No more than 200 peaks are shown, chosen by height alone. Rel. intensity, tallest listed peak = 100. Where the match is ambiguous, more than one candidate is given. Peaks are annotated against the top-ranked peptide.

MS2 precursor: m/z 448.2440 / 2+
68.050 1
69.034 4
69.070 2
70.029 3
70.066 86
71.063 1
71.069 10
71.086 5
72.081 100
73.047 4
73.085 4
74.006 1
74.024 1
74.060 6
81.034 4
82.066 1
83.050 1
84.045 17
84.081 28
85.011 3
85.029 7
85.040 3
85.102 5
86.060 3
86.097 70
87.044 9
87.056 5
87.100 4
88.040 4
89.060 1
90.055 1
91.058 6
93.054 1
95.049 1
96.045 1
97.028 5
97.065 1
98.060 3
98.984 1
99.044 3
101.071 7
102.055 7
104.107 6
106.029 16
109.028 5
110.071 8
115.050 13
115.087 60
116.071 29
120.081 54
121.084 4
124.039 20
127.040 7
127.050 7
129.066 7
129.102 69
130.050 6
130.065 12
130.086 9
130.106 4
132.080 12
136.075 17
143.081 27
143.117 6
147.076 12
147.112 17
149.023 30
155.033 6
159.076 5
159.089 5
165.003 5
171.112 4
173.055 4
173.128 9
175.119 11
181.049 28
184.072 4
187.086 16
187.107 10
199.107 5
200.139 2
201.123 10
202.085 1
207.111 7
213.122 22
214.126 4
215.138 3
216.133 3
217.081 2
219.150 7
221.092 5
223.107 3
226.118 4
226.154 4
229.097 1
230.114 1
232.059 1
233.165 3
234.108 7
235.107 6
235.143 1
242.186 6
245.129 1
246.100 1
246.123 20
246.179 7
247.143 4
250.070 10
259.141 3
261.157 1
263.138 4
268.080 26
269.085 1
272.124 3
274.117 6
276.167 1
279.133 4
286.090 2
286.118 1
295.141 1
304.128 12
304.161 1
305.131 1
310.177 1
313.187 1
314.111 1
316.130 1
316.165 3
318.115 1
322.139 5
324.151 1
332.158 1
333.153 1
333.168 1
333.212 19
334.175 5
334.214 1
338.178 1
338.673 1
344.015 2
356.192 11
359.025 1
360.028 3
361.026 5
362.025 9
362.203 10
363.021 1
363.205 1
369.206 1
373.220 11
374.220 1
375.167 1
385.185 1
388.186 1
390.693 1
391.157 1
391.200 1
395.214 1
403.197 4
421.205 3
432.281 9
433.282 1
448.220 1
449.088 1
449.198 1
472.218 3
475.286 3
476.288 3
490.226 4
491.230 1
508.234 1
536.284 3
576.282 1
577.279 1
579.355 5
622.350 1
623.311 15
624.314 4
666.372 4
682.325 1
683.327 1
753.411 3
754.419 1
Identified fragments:
- y1, 147.112
- y2, 246.179
- y3, 333.212
- y4, 432.281
- y5, 579.355
- y6, 666.372
- y7, 753.411
- b2, 143.081
- b3, 230.114
- y1-H2O, 129.102
- y1-NH3, 130.086
- a2, 115.087
- internal SSF-H2O, 304.128
- internal SFV-H2O, 316.165
- internal SSF, 322.139
- internal SFV, 334.175
- internal SSFV, 421.205
- imm. V, 72.081
- imm. K-NH3, 84.081
- imm. F, 120.081
- imm. V isotope, 73.085
- imm. F isotope, 121.084
- internal SSF-H2O isotope, 305.131
- y3 isotope, 334.214
- y4 isotope, 433.282
- y7 isotope, 754.419
Best match: AASSFVSVK
Confidence in the match: very likely, 90%
Error: -8.5 ppm | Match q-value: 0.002 | Termini: one end was not made by the enzyme | Residues whose order the peaks leave open: none

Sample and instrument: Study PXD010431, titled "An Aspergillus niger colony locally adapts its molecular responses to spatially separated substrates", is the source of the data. Organism(s): Aspergillus niger. Proteolysis: trypsin. The mass spectrometer used for acquisition was Q Exactive.